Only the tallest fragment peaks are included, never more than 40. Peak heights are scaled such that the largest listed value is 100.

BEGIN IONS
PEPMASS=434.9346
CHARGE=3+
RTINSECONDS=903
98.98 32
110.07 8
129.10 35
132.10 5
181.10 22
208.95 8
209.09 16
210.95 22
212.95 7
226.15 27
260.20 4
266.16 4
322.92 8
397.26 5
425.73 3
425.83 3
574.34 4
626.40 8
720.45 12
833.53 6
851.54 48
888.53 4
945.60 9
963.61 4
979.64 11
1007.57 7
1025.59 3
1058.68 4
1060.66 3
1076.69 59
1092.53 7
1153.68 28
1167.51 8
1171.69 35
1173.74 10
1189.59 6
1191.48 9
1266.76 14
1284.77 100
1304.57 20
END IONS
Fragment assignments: 132.10 [y1]; 260.20 [y2]; 397.26 [y3]; 626.40 [y5]; 851.54 [y7]; 979.64 [y8]; 1076.69 [y9]; 1173.74 [y10]; 1171.69 [b10]; 833.53 [y7-18]; 1058.68 [y9-18]; 209.09 [b2-18]; 888.53 [b8-18]; 1025.59 [b9-18]; 1153.68 [b10-18]; 226.15 [int. PK]; 266.16 [int. KH]; 720.45 [int. PKTKHK]; 110.07 [H immonium]
Call: EPPKPKTKHKL (confident)
Molecular formula: C60H103N17O15 | Mass error: +0.0 ppm | Matched intensity: 47% | Cleavages seen: 8 of 10 | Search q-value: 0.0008 | Organism: Homo sapiens | Residues whose order the peaks leave open: P5-K6, T7-K8

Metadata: Species: Homo sapiens. Experimental condition: material: lung tumor tissue; clinical group: non-small cell lung carcinoma; extract: MHC class I immunoprecipitation (W6/32), eluted peptides. The peptides were not produced by a protease digestion step. These spectra were measured on orbitrap.